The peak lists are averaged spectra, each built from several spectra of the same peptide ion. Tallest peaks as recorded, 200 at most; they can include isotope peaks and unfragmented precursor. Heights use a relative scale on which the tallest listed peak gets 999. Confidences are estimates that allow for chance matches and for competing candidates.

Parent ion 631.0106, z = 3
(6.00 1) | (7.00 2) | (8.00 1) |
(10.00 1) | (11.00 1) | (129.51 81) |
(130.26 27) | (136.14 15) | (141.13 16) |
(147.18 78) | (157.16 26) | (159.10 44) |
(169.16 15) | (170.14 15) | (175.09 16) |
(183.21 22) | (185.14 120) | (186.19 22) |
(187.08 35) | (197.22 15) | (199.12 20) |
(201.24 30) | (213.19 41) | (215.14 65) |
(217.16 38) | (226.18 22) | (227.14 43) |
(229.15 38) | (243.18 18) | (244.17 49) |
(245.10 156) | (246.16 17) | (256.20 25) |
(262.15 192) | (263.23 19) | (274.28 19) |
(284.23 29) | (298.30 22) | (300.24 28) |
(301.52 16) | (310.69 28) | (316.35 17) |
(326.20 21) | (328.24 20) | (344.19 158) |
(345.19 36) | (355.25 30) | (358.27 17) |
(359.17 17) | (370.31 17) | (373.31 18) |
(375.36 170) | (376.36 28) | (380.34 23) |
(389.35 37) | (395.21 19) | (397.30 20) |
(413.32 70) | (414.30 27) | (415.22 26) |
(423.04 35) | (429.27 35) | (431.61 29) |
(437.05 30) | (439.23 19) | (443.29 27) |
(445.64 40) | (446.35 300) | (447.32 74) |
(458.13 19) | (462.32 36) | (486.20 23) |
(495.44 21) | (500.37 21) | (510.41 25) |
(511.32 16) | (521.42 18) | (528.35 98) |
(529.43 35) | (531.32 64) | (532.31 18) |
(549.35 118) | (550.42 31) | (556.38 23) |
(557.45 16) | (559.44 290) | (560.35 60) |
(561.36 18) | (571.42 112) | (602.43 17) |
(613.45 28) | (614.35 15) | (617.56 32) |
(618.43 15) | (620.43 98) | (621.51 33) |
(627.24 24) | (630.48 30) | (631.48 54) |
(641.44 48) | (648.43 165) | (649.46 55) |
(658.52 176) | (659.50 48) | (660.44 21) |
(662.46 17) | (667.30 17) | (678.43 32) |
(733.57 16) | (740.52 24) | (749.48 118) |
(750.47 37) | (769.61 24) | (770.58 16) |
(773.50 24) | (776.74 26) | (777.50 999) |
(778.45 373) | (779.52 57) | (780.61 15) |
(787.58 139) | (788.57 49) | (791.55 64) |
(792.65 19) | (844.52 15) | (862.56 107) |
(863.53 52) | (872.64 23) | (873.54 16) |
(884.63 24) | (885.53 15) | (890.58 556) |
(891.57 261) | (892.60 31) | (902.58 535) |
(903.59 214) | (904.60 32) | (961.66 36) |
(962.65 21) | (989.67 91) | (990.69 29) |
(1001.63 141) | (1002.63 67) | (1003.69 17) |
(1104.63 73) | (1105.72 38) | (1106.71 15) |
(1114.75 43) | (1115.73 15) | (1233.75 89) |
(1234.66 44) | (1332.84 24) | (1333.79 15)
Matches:
#1 SRFASVELVDEVIALDK 0.99
Elemental formula: C84H139N21O28; Theoretical neutral mass: 1890.0098 Da; Intensity explained: 63%; Order not fixed by the main ion series: S1-A4
Ions assigned:
147.18 y1+
226.18 b2-H2O+
262.15 y2+
375.36 y3+
376.36 y3+ M+1
446.35 y4+
447.32 y4+ M+1
462.32 b4+
495.44 b9++
531.32 b5-H2O+
532.31 b5-H2O+ M+1
549.35 b5+
550.42 b5+ M+1
559.44 y5+
560.35 y5+ M+1
617.56 b11++
620.43 a6+
641.44 y6-NH3+
648.43 b6+
649.46 b6+ M+1
658.52 y6+
659.50 y6+ M+1
749.48 a7+
777.50 b7+
778.45 b7+ M+1
787.58 y7+
788.57 y7+ M+1
862.56 a8+
890.58 b8+
891.57 b8+ M+1
902.58 y8+ or y16++
989.67 b9+
990.69 b9+ M+1
1001.63 y9+
1002.63 y9+ M+1
1104.63 b10+
1105.72 b10+ M+1
1114.75 y10+
1115.73 y10+ M+1
1233.75 b11+
1234.66 b11+ M+1
1332.84 b12+
1333.79 b12+ M+1

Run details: Organism(s): Zea mays. Fragmentation used: HCD. Expect fragment mass errors of up to 0.5 m/z.